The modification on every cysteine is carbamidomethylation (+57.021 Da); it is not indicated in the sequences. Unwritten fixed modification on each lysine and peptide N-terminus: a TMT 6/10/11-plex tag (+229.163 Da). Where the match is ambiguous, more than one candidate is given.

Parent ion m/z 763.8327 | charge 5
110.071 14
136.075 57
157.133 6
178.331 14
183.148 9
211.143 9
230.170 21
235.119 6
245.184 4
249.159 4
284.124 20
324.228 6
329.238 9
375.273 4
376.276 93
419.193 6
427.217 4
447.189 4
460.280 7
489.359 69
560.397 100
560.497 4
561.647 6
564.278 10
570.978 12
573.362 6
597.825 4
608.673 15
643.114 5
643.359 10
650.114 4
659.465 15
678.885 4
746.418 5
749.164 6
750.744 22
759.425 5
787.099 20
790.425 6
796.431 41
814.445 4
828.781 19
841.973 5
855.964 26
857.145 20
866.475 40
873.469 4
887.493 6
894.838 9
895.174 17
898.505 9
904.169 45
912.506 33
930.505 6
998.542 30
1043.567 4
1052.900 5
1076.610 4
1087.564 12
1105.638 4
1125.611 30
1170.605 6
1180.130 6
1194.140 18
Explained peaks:
mz,ion
376.276,y1
489.359,y2
245.184,y2(2+)
560.397,y3
659.465,y4
1105.638,y8
329.238,b1
460.280,b2
573.362,b3
759.425,b5
873.469,b6
1087.564,b8
855.964,b11(2+)
570.978,b11(3+)
912.506,b12(2+)
608.673,b12(3+)
1125.611,b16(2+)
750.744,b16(3+)
1194.140,b17(2+)
796.431,b17(3+)
828.781,b18(3+)
866.475,b19(3+)
904.169,b20(3+)
998.542,b23(3+)
1052.900,b24(3+)
183.148,internal LP-CO
211.143,internal LP
235.119,internal HP
284.124,internal PAD
324.228,internal PII
427.217,internal PTLD
447.189,internal PADY
564.278,internal PTLDH
110.071,Imm-H
136.075,Imm-Y
230.170,whole tag
Candidates, best first:
1. VMIGENVDEKHLPTLDHPIIPADYVAIK | 99%
Molecular formula: C166[13C]12H287N38[15N]3O48S; Calculated mass: 3814.1312 Da; Explained intensity: 80%; Bonds covered: 18 of 27; Precursor neutral mass: 3814.127 Da; Stretches of unproven order: G4-E5, V7-D8, E9-H11, P13-D16, P21-D23

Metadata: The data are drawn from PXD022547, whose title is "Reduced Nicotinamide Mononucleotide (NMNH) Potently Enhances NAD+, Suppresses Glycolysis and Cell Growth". The sample was taken from Homo sapiens. Sample conditions: material: cultured cells. Enzyme: trypsin. Spectra from Orbitrap Fusion Lumos, fragmentation method HCD.